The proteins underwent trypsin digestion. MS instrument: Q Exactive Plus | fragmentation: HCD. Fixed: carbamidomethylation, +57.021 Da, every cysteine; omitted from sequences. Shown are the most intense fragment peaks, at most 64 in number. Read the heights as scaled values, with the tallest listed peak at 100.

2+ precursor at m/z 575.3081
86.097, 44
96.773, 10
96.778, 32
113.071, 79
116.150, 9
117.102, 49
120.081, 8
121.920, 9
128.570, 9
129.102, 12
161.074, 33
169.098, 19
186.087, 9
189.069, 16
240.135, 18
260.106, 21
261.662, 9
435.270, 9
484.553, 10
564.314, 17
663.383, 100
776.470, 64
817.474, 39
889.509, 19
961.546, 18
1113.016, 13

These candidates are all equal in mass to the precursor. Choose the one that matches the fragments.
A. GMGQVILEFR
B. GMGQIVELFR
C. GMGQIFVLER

Best fit: B

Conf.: high
Fragment ions:
435.270 y3 +LFR
564.314 y4 +E
663.383 y5 +V
776.470 y6 +I
961.546 y8 +GQ
189.069 b2 +GM
161.074 a2
186.087 int(GQ)
86.097 immonium L/I
120.081 immonium F